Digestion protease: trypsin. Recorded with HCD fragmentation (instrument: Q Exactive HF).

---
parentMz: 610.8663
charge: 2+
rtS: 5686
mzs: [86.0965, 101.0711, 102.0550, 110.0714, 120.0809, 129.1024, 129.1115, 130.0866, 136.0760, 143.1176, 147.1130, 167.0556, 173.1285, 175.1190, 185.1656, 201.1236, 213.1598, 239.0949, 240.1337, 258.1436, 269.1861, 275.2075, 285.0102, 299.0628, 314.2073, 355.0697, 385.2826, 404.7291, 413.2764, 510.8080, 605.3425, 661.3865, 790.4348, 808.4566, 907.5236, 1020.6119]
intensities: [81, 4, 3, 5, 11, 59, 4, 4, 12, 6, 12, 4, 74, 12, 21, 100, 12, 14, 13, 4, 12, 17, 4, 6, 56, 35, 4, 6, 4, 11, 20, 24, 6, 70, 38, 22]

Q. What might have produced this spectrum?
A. SLLVFGTVEKK (prob. 0.99)

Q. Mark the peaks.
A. {"b2+": 201.1236, "L/I immonium": 86.0965, "a2+": 173.1285, "y7+": 808.4566, "y1-H2O+": 129.1024, "b3+": 314.2073, "y8+": 907.5236, "y6+": 661.3865, "y9+": 1020.6119, "int(LV-CO)": 185.1656, "y2+": 275.2075, "int(EK-H2O)": 240.1337, "int(LV)": 213.1598, "y1+": 147.1130, "y9++": 510.8080, "F immonium": 120.0809, "y7++": 404.7291, "int(EK)": 258.1436, "a4+": 385.2826, "b4+": 413.2764, "y1-NH3+": 130.0866, "E immonium": 102.0550}

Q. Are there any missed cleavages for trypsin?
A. Yes: after K10 (1 in all).

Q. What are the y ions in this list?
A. y1, y2, y6, y7, y8 and y9.

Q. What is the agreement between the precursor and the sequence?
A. Expected m/z 610.8661; deviation +0.3 ppm.

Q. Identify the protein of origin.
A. 32 kDa beta-galactoside-binding lectin (lec-1, P36573), residues 165 to 175.